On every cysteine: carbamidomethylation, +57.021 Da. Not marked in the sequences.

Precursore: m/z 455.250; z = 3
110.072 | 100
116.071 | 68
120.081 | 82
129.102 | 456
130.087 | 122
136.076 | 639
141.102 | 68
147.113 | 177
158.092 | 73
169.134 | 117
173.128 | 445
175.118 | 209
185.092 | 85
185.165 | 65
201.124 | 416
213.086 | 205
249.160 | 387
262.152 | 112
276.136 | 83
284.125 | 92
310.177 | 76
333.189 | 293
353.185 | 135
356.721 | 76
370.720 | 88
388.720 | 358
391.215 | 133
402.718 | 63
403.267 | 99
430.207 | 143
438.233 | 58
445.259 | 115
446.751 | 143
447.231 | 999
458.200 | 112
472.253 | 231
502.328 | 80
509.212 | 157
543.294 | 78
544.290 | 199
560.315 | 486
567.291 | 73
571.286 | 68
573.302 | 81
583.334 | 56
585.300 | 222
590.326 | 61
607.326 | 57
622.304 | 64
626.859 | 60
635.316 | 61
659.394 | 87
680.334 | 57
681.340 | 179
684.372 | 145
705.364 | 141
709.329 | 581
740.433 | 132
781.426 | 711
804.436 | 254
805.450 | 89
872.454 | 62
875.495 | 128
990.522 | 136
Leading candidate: M[Oxidation]KKVSDVLNASR (very strong)
Modified residues: oxidation on M1
Calculated monoisotopic mass: 1362.7289 Da
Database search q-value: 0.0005
Neutral mass: 1362.728 Da
Assigned peaks: [(158.092, "y1-NH3"), (175.118, "y1"), (262.152, "y2"), (276.136, "b2"), (333.189, "y3"), (353.185, "b6++"), (402.718, "b7++"), (430.207, "y4-NH3"), (447.231, "y4"), (472.253, "y9-NH3++"), (543.294, "y5-NH3"), (560.315, "y5"), (573.302, "b5-NH3"), (590.326, "b5"), (659.394, "y6"), (705.364, "b6"), (740.433, "b7-CH4SO"), (804.436, "b7")]

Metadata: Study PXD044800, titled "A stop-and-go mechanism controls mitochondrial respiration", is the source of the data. Sample origin: Saccharomyces cerevisiae. Sample conditions: material: mitochondria. The enzyme used for digestion was trypsin. Instrument = Orbitrap Exploris 480.